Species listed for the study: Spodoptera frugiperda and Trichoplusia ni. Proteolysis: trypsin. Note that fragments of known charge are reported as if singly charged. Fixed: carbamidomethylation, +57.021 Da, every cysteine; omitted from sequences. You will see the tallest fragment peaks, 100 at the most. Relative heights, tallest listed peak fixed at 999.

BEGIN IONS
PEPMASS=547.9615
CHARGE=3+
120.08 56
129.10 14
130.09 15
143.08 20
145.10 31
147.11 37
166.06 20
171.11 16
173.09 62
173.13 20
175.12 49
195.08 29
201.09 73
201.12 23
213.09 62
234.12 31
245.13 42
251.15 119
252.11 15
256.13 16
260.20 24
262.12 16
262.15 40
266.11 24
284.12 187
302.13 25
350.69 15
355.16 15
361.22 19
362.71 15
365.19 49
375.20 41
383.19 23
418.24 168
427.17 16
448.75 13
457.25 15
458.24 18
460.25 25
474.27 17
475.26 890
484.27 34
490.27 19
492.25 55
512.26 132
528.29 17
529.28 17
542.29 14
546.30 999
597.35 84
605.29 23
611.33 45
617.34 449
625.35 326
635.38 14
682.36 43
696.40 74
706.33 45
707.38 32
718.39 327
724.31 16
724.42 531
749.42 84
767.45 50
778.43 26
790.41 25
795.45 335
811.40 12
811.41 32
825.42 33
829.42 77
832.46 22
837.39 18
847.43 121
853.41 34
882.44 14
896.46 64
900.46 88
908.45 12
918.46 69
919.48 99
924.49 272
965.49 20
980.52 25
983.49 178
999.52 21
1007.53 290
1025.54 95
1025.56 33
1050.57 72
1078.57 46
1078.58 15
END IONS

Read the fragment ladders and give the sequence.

The precursor appears at m/z 547.9615 with charge 3+; its neutral mass is 1640.863 Da.

y ladder, read from the C-terminal end, beginning with water plus a proton (19.018):
y1 175.12: +156.10 = R
y2 262.15: +87.03 = S
y3 361.22: +99.07 = V
y4 418.24: +57.02 = G
y5 475.26: +57.02 = G
y6 546.30: +71.04 = A
y7 617.34: +71.04 = A
y8 718.39: +101.05 = T
y9 847.43: +129.04 = E
y10 918.46: +71.03 = A
Final y -> MH+: 723.41 = a gap, not read here

b series, N-terminal end first, starting from the mass of a proton (1.007):
b2 251.15: +250.14 = tentatively H + L/I, order unknown
b3 365.19: +114.04 = N
b4 512.26: +147.07 = F
b5 625.35: +113.09 = L/I
b6 724.42: +99.07 = V
b7 795.45: +71.03 = A
b8 924.49: +129.04 = E
b9 1025.54: +101.05 = T

Combined: <gap 250.14>NFLVAETAAGGVSR. These steps give only the mass of each gap. Each L may be isoleucine.

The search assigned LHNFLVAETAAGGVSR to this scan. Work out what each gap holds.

LH accounts for the 250.14 gap (calc. 250.143).
Total: 1640.863 Da calculated, 1640.863 Da from the precursor.

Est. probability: 0.99
Annotation: y1 +R (175.12); y2 +S (262.15); y3 +V (361.22); y4 +G (418.24); y5 +G (475.26); y6 +A (546.30); y7 +A (617.34); y8 +T (718.39); y9 +E (847.43); y10 +A (918.46); b2 +LH (251.15); b3 +N (365.19); b4 +F (512.26); b5 +L (625.35); b6 +V (724.42); b6++ (362.71); b7 +A (795.45); b8 +E (924.49); b9 +T (1025.54); y2-NH3 (245.13); y5-NH3 (458.24); y6-H2O (528.29); y6-NH3 (529.28); y8-H2O++ (350.69); y9-H2O (829.42); y10-H2O (900.46); y11-H2O (999.52); b6-NH3 (707.38); b7-NH3 (778.43); b9-H2O (1007.53); b10-H2O (1078.57); a4 (484.27); a5 (597.35); a7 (767.45); internal-AA (143.08); internal-TA-CO (145.10); internal-VA (171.11); internal-TA (173.09); internal-AE (201.09); internal-NF-CO (234.12); internal-HN (252.11); internal-NF (262.12); internal-AET-H2O (284.12); internal-AET (302.13); internal-NFL (375.20); imm F (120.08)